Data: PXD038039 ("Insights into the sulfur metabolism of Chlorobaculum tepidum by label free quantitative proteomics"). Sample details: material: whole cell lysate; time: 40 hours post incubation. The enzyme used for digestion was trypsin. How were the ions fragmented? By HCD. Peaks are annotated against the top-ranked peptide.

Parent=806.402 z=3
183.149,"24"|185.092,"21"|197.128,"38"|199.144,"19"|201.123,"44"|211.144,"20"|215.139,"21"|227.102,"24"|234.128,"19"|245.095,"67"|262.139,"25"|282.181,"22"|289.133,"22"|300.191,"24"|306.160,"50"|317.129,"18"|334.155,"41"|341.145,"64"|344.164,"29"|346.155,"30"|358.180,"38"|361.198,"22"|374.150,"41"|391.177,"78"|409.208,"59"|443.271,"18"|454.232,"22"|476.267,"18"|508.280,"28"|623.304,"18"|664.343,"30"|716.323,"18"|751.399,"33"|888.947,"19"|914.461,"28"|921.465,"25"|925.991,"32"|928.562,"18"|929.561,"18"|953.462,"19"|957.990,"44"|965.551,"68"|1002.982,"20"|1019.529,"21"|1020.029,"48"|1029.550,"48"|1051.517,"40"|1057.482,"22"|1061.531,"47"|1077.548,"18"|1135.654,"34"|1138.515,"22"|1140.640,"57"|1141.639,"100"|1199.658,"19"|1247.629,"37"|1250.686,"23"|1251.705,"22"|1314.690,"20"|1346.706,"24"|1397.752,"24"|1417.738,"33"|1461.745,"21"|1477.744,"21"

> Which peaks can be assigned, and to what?
262.139: y(2); 409.208: y(3); 508.280: y(4); 623.304: y(5); 751.399: y(6); 914.461: y(7); 1061.531: y(8); 1247.629: y(10); 1346.706: y(11); 1417.738: y(12); 953.462: y(16)^2; 1051.517: y(18)^2; 201.123: b(2); 921.465: y(16)-CH4SO^2; 1019.529: y(18)-CH4SO^2; 888.947: b(16)-H2O^2; 344.164: int PVM(ox); 1020.029: y(18)-CH4SO^2 13C

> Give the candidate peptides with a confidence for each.
ISDPVM(ox)FGHAVSVFYKDVFDK, secure, 99%

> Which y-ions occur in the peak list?
y2, y3, y4, y5, y6, y7, y8, y10, y11, y12, y16 and y18.

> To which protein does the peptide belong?
Isocitrate dehydrogenase [NADP] (icd, Q8KFH5), residues 262 to 282.